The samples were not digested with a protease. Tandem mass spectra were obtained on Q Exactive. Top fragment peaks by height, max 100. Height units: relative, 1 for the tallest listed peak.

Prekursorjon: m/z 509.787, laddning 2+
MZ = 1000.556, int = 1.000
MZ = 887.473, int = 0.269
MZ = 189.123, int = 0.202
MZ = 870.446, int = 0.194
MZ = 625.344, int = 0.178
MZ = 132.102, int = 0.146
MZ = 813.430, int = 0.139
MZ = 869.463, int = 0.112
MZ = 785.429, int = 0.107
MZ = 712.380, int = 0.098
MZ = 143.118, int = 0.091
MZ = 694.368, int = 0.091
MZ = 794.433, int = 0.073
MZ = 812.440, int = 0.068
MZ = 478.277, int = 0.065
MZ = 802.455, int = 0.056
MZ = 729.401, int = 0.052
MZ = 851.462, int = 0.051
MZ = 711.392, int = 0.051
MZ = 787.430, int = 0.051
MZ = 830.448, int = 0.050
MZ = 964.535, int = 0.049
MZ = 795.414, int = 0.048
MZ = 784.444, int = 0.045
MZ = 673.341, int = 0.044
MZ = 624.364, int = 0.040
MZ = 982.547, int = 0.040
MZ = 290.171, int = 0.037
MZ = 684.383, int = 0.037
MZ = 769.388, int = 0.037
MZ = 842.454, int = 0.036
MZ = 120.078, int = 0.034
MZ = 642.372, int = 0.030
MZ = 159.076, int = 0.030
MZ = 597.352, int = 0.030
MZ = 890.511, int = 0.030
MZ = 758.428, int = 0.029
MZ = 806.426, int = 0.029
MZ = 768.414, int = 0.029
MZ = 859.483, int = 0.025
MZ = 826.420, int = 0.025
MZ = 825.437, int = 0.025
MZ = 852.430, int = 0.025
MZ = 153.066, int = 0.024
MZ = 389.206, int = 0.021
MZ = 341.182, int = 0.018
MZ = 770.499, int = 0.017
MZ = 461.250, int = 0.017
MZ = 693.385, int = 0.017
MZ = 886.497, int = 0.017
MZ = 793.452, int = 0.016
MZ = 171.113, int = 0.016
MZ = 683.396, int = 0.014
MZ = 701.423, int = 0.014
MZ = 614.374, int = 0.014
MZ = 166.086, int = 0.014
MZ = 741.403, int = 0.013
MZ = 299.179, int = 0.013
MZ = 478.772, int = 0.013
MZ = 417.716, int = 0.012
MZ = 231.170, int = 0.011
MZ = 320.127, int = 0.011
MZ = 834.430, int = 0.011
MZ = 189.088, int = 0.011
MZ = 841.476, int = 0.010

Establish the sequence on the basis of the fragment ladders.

Charge 2+ and m/z 509.787 put the neutral mass of the precursor at 1017.559 Da.

Stepping through the y ions from the C-terminus, beginning from water plus a proton (19.018):
y1 132.102: +113.084 = L/I
y2 189.123: +57.021 = G
y3 290.171: +101.048 = T
y 793.452: +503.281 = an unresolved gap
y 890.511: +97.059 = P
Interval from the last y ion to the full peptide (MH+): 128.06 = Q

Reading from the N-terminal end, the b series starts at a proton (1.007):
b 642.372: +641.365 = an unresolved gap
b 729.401: +87.029 = S
b 830.448: +101.047 = T
b 887.473: +57.025 = G
From: last b ion; to: whole peptide (MH+ - H2O); difference: 113.08 = L/I

Across the two ladders, b 642.372 to the complement of y 793.452: 416.25 = an unresolved gap

Sequence with mass gaps: QP[416.25]STGL. I and L are not distinguished.

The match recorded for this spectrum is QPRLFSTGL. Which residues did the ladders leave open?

The gap of 416.25 is RLF, calculated 416.254.
The peptide's calculated mass is 1017.561 Da.

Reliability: 0.99
Assigned peaks: 132.10 [y1], 189.12 [y2], 290.17 [y3], 793.45 [y7], 890.51 [y8], 642.37 [b5], 729.40 [b6], 830.45 [b7], 887.47 [b8], 171.11 [y2-H2O], 478.28 [b4-NH3], 624.36 [b5-H2O], 625.34 [b5-NH3], 711.39 [b6-H2O], 712.38 [b6-NH3], 812.44 [b7-H2O], 813.43 [b7-NH3], 869.46 [b8-H2O], 870.45 [b8-NH3], 614.37 [a5], 802.46 [a7], 859.48 [a8], 159.08 [internal TG], 189.09 [internal ST]